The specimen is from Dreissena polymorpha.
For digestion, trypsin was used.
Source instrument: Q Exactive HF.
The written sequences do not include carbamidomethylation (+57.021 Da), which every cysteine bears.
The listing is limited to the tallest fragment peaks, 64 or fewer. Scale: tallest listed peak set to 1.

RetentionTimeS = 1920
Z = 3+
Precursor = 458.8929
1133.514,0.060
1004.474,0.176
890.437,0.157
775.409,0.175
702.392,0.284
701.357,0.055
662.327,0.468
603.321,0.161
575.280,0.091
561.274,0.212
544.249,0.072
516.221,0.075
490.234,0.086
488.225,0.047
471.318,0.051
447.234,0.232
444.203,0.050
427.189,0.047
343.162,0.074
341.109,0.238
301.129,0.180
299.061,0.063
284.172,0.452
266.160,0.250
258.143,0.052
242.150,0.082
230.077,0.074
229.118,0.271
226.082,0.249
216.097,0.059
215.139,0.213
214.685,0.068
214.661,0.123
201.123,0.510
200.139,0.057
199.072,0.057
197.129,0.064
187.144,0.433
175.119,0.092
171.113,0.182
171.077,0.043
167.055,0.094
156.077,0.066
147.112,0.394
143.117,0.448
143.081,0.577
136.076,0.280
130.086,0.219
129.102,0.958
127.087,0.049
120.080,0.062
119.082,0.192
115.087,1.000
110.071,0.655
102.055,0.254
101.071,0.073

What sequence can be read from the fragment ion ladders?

The 3+ precursor at m/z 458.8929 corresponds to a neutral mass of 1373.657 Da.

The y ladder begins at 19.018 (water plus a proton) and is read from the C-terminus:
y1 147.112: +128.094 = K
y2 284.172: +137.060 = H
y3 447.234: +163.062 = Y
y4 561.274: +114.040 = N
y5 662.327: +101.053 = T
y6 775.409: +113.082 = L/I
y7 890.437: +115.028 = D
y8 1004.474: +114.037 = N
y9 1133.514: +129.040 = E
What remains between the final y ion and the whole peptide (MH+)? 241.15 = possibly L/I + Q

b series (read from the N-terminus; start 1.007, a proton):
b2 143.081: +142.074 = possibly A + A
b3 242.150: +99.069 = V

Result: (142.074 Da)VENDLTNYHK, incomplete where a mass is shown. I and L are not distinguished.

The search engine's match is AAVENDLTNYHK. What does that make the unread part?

- AA: calculated 142.074, observed 142.074
Peptide mass: 1373.658 Da (calculated).

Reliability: high
Peak assignments:
y1: 147.11
y2: 284.17
y3: 447.23
y4: 561.27
y5: 662.33
y6: 775.41
y7: 890.44
y8: 1004.47
y9: 1133.51
b2: 143.08
b3: 242.15
y1-H2O: 129.10
y1-NH3: 130.09
y2-H2O: 266.16
y4-NH3: 544.25
a2: 115.09
internal AV-CO: 143.12
internal AV: 171.11
internal LT-CO: 187.14
internal LT-H2O: 197.13
internal VE-CO: 201.12
internal LT: 215.14
internal TN: 216.10
internal VE: 229.12
internal ND: 230.08
internal YH: 301.13
internal VEN: 343.16
internal TNYH: 516.22
Imm-E: 102.06
Imm-H: 110.07
Imm-Y: 136.08